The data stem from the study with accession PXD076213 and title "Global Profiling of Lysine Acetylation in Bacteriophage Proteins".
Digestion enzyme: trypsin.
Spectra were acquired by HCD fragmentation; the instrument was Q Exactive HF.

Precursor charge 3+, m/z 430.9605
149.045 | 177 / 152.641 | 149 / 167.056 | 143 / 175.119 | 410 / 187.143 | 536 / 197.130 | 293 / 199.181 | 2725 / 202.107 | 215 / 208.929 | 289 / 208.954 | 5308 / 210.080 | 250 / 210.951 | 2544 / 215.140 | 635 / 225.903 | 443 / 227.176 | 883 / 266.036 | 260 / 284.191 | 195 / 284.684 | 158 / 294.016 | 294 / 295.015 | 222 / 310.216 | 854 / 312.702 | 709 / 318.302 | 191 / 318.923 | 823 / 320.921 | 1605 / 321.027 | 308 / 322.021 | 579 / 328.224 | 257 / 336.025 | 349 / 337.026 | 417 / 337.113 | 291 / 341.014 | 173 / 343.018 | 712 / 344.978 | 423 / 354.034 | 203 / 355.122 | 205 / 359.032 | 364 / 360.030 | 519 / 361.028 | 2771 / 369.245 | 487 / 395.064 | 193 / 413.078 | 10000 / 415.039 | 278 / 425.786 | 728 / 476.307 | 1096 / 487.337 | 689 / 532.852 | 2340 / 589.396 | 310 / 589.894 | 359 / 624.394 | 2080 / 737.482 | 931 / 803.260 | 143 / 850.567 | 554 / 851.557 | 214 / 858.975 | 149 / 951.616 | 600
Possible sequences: {"IILTLIHALKR": "confident, 99%"}
PTMs: none; Share of listed intensity explained: 33%; Backbone bonds with an ion: 8 of 10; Precursor neutral mass: 1289.860 Da
Peak assignments: [(175.119, "y1"), (199.181, "a2"), (227.176, "b2"), (310.216, "internal ILT-H2O"), (312.702, "y5 2+"), (328.224, "internal ILT"), (369.245, "y6 2+"), (425.786, "y7 2+"), (476.307, "y8 2+"), (487.337, "y4"), (532.852, "y9 2+"), (589.396, "y10 2+"), (589.894, "y10 2+ M+1"), (624.394, "y5"), (737.482, "y6"), (850.567, "y7"), (951.616, "y8")]